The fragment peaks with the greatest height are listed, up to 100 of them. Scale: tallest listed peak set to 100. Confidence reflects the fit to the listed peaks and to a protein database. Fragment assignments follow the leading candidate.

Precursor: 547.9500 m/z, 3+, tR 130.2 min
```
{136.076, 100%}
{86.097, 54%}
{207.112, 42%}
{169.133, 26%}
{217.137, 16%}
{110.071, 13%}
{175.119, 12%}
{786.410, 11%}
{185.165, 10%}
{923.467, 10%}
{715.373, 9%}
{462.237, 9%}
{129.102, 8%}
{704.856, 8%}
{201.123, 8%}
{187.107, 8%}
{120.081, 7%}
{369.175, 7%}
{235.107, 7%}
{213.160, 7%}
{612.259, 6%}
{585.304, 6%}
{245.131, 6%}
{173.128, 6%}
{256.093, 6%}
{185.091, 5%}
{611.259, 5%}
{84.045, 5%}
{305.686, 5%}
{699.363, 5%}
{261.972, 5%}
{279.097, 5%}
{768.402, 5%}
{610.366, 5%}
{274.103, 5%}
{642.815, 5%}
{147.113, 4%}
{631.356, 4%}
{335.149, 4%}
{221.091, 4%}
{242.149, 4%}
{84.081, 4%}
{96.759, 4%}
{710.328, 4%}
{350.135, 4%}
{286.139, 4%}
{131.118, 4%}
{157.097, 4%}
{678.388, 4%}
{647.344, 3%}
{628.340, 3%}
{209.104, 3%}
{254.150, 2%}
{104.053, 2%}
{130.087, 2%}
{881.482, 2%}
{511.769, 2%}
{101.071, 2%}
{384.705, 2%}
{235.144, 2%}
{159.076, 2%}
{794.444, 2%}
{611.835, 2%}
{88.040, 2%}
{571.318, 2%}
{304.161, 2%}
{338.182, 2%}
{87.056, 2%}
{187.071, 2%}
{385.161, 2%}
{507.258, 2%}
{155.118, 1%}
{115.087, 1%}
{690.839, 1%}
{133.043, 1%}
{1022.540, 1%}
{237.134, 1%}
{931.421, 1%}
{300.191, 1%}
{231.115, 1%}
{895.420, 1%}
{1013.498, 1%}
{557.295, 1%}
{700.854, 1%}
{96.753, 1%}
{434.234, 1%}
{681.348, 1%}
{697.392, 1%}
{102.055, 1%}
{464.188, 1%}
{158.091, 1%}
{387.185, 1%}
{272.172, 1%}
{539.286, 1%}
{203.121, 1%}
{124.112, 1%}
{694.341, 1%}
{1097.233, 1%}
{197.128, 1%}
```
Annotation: 175.119 y1, 631.356 y5, 768.402 y6, 384.705 y6++, 1013.498 y9, 507.258 y9++, 585.304 y11++, 642.815 y12++, 699.363 y13++, 245.131 b2, 158.091 y1-NH3, 690.839 y13-NH3++, 217.137 a2, 286.139 LDG internal, 84.045 Q-NH3 immonium, 86.097 L/I immonium, 87.056 N immonium, 88.040 D immonium, 101.071 Q immonium, 104.053 M immonium, 110.071 H immonium
Ranking: {"LMLDGVGSTHTNQLR": "99%"}
Modifications: none
Chemical formula: C68H116N22O23S
Calculated mass: 1640.8304 Da
Error: -1.4 ppm
Matched intensity: 26%
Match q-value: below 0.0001
Source protein: Uncharacterized protein (TRIADDRAFT_37214, B3RPD7)
Position in protein: 214-228
Observed mass: 1640.828 Da
Stretches of unproven order: L1-M2, G5-V6, G7-T9, T11-L14
Likely also present: AYDASLVHASGPGLER, 3+, precursor 548.28. Ions: 235.107 b2, 304.161 y2, 350.135 b3, 571.318 y5, 628.340 y6, 715.373 y7, 786.410 y8, 923.467 y9, 1022.540 y10

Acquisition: Sample source (organism): Trichoplax sp. H2. Sample conditions: material: whole animals. Digestion was done with trypsin. Precursors were fragmented using HCD; instrument: Q Exactive.